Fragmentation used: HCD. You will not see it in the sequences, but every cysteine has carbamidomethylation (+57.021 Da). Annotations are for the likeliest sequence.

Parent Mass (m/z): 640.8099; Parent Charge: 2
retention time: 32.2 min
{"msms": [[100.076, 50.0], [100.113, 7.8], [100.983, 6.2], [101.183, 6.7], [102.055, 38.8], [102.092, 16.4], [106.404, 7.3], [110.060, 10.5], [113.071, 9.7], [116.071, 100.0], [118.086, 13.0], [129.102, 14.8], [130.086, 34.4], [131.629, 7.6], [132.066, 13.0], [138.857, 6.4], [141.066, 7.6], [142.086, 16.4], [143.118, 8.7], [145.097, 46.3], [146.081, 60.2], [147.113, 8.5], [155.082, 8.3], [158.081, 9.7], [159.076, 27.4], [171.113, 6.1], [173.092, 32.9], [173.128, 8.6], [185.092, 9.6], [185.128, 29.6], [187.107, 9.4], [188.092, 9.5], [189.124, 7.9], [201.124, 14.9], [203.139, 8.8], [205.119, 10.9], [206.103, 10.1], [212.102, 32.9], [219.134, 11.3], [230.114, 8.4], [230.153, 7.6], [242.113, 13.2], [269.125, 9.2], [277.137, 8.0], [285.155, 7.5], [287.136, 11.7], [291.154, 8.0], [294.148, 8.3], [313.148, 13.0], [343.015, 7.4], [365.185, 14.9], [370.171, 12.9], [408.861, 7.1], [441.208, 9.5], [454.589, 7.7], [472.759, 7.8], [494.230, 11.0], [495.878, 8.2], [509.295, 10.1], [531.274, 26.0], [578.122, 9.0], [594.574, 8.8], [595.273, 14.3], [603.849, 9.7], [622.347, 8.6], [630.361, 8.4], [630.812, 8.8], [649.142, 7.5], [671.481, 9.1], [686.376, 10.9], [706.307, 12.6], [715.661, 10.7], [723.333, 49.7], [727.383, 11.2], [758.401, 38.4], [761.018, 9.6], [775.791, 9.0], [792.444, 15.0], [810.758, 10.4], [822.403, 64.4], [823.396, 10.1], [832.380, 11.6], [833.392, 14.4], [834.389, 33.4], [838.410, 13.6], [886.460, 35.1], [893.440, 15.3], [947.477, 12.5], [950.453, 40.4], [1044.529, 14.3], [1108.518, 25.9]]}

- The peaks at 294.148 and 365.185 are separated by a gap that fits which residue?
  The gap is 71.037, which matches alanine (A), residue mass 71.037.

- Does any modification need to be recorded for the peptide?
  Yes, the following: oxidation on M12.

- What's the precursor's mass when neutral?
  It is 1279.605 Da, since (m/z − 1.00728) × 2 gives that value.

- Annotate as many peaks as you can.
  147.113 y1 +K, 294.148 y2 +M[Oxidation], 365.185 y3 +A, 494.230 y4 +E, 595.273 y5 +T, 723.333 y6 +Q, 822.403 y7 +V, 893.440 y8 +A, 950.453 y9 +G, 173.092 b2 +AT, 230.114 b3 +G, 129.102 y1-H2O, 130.086 y1-NH3, 531.274 y5-CH4SO, 706.307 y6-NH3, 758.401 y7-CH4SO, 886.460 y9-CH4SO, 1044.529 y11-CH4SO, 155.082 b2-H2O, 212.102 b3-H2O, 313.148 b4-H2O, 370.171 b5-H2O, 441.208 b6-H2O, 145.097 a2, 287.136 int GTGA, 102.055 immonium E

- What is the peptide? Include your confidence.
  ATGTGAVQTEAM[Oxidation]K (99%)

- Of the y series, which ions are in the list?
  y1, y2, y3, y4, y5, y6, y7, y8 and y9.